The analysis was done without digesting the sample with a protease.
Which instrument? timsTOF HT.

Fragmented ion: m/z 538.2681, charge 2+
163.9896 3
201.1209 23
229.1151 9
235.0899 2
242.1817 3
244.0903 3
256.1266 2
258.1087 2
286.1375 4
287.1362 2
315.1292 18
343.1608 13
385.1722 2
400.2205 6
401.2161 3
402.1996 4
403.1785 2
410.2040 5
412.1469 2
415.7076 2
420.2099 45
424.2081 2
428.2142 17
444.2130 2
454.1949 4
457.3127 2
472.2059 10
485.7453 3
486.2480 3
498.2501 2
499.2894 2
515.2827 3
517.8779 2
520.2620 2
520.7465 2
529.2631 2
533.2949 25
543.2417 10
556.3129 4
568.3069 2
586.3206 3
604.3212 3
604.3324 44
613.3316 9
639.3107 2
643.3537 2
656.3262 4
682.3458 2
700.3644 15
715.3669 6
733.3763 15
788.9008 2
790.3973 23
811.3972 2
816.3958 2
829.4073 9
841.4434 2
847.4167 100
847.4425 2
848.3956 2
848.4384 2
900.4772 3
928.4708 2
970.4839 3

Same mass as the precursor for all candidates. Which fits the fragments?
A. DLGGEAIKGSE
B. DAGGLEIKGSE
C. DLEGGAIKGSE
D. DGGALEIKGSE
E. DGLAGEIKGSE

Answer: A
Totals of matched b and y ions: 16 for A, 8 for B, 12 for C, 7 for D and 9 for E.

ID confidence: 0.99
Explained peaks: 847.4167 (y9), 420.2099 (y4), 604.3324 (y6), 533.2949 (y5), 201.1209 (a2), 790.3973 (y8), 315.1292 (int GGEA), 733.3763 (y7), 343.1608 (b4), 543.2417 (b6), 472.2059 (b5), 229.1151 (b2), 829.4073 (y9-18), 715.3669 (y7-18), 454.1949 (b5-18), 656.3262 (b7), 286.1375 (b3), 402.1996 (y4-18), 586.3206 (y6-18), 900.4772 (a10), 515.2827 (y5-18), 529.2631 (p-18(2+)), 841.4434 (b9), 424.2081 (y9(2+)), 235.0899 (y2), 403.1785 (y4-17), 444.2130 (a5), 928.4708 (b10), 258.1087 (int GEA)